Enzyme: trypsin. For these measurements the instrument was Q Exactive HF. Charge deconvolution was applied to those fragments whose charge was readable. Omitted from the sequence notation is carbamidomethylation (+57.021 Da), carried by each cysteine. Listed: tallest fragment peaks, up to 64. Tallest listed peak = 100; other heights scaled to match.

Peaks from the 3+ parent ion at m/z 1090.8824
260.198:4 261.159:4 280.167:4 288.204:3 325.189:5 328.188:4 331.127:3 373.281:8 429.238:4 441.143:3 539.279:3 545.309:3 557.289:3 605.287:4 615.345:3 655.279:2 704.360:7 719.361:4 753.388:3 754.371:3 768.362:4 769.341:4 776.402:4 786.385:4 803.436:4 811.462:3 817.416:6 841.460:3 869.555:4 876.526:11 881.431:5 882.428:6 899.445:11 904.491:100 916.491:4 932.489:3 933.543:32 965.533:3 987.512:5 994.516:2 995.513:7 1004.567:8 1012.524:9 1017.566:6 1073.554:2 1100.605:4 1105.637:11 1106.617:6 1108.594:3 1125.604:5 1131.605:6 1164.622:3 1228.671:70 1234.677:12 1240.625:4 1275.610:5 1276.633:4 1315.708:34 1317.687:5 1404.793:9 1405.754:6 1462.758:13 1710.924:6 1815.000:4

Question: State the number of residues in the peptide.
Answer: 28 residues.

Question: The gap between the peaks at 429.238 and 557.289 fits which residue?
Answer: It works out to 128.051, which fits glutamine (Q) (residue mass 128.059).

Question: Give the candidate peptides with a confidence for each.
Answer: DVLTQFVEASNAYLEQFSPNIPYVQELR 0.99

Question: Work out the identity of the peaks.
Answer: 288.204: y2, 325.189: internal PNI, 328.188: b3, 429.238: b4, 539.279: b5-H2O, 545.309: y4, 557.289: b5, 704.360: b6, 803.436: b7, 904.491: y7, 932.489: b8, 1017.566: y8, 1131.605: y9, 1228.671: y10, 1275.610: b12, 1315.708: y11, 1462.758: y12

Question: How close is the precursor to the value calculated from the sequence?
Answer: The calculated m/z comes out at 1090.8821, for an error of +0.3 ppm.

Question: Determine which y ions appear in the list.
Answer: y2, y4, y7, y8, y9, y10, y11 and y12.